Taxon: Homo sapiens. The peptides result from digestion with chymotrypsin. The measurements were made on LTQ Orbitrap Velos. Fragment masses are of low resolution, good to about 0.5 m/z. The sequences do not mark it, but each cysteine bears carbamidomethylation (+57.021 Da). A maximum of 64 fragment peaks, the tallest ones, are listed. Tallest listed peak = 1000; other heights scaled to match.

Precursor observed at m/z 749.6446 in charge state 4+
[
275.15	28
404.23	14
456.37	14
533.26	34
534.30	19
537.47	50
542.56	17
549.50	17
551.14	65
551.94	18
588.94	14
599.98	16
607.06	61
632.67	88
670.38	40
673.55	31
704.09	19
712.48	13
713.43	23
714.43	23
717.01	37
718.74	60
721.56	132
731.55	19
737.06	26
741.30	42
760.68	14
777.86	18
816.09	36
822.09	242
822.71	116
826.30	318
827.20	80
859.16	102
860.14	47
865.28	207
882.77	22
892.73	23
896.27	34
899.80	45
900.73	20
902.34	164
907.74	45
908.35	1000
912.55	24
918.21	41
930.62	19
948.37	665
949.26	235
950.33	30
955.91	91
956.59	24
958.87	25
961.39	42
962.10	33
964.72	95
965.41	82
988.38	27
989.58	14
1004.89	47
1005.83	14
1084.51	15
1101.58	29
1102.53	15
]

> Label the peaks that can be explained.
607.06 y10++ | 826.30 y14++ | 899.80 y15++ +F | 948.37 y16++ +P | 632.67 y16+++ | 822.09 y21+++ | 865.28 y22+++ +E | 275.15 b2 +NC | 533.26 b4 +EE | 988.38 b8 | 1101.58 b9 +L | 673.55 b11++ +PF | 892.73 b15++ | 859.16 y22-H2O+++ or y22-NH3+++ | 1102.53 b9 M+1

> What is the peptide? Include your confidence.
NCEEPTEKLPFPIIDDRNRELAILL, probability 0.99

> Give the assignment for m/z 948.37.
At m/z 948.37: y16++, corresponding to the last 16 residues (PFPIIDDRNRELAILL), charge 2+.

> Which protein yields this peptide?
Peroxiredoxin-6 (PRDX6, P30041), residues 90 to 114.

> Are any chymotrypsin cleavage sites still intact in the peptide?
Cleavage did not occur after L21 and L24; the total is 2.